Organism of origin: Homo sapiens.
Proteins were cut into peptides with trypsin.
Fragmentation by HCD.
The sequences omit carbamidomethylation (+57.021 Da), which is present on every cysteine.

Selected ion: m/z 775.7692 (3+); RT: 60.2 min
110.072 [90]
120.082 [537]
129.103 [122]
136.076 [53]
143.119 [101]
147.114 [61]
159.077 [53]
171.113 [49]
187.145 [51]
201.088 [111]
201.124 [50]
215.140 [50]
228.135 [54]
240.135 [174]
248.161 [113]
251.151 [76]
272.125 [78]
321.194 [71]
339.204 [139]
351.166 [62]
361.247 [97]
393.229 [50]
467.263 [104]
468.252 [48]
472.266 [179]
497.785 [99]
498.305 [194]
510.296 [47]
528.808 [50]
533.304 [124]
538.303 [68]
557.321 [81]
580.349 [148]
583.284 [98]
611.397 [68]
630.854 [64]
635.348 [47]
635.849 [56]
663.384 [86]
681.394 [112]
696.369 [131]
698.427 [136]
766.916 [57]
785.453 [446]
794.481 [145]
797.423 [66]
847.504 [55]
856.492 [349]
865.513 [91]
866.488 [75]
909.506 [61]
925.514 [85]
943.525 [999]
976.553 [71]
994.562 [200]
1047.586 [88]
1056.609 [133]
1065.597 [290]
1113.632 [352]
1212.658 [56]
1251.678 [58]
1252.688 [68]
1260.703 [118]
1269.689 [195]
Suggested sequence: (pyro)-QKVQLTIAEAFGISASSLHLTK (0.99)
Molecular formula: C105H173N27O32
Calculated monoisotopic mass: 2324.2740 Da
Precursor mass error: +5.1 ppm
Fragment annotation: 110.072 imm H; 120.082 imm F; 129.103 y1-18; 143.119 GI-28 internal; 147.114 y1; 159.077 SA internal; 171.113 GI internal; 187.145 LT-28 internal; 201.088 AE internal; 201.124 IS internal; 215.140 LT internal; 228.135 VQ internal; 240.135 b2; 248.161 y2; 251.151 LH internal; 272.125 AEA internal; 321.194 b3-18; 339.204 b3; 361.247 y3; 393.229 y7^2; 467.263 b4; 472.266 y9^2; 497.785 b9^2; 498.305 y4; 528.808 y10^2; 533.304 b10^2; 557.321 y11^2; 580.349 b5; 630.854 y12^2; 635.348 b12^2; 635.849 b12^2 M+1; 663.384 b6-18; 681.394 b6; 698.427 y6; 785.453 y7; 794.481 b7; 847.504 b8-18; 856.492 y8; 865.513 b8; 925.514 y9-18; 943.525 y9; 976.553 b9-18; 994.562 b9; 1047.586 b10-18; 1056.609 y10; 1065.597 b10; 1113.632 y11; 1212.658 b11; 1251.678 b12-18; 1252.688 b12-18 M+1; 1260.703 y12; 1269.689 b12